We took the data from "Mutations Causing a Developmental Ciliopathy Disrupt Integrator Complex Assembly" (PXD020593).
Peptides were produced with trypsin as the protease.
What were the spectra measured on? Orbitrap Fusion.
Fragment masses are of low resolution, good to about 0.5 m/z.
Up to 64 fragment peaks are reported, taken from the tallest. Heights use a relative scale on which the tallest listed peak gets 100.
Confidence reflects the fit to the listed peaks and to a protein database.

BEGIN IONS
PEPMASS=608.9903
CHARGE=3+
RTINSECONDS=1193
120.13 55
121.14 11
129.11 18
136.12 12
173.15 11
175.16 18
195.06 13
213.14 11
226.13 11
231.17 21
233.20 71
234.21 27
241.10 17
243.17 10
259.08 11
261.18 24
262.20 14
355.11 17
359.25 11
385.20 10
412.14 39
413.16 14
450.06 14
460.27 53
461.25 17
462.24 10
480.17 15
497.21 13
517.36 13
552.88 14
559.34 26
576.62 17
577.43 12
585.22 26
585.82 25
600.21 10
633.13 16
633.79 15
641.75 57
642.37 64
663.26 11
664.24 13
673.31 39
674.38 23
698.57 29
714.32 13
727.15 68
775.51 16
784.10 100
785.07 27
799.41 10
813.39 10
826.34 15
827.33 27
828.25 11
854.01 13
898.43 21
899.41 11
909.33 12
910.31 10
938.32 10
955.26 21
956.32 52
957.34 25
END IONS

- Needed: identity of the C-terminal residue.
  Arginine (R)

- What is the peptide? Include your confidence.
  EENGLIRDPQNVTALR
ID confidence: 0.99
Not ruled out: -

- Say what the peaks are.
  175.16 (y1 +R), 359.25 (y3 +AL), 460.27 (y4 +T), 559.34 (y5 +V), 673.31 (y6 +N), 898.43 (y8 +PQ), 450.06 (y8++), 585.22 (y10++ +RD), 641.75 (y11++ +I), 698.57 (y12++ +L), 727.15 (y13++ +G), 784.10 (y14++ +N), 259.08 (b2 +EE), 633.79 (b11++), 241.10 (b2-H2O), 355.11 (b3-H2O), 412.14 (b4-H2O), 413.16 (b4-H2O M+1), 461.25 (y4 M+1), 899.41 (y8 M+1)

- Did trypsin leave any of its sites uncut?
  Total missed: 1 (after R7).

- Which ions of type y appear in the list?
  y1, y3, y4, y5, y6, y8, y10, y11, y12, y13 and y14.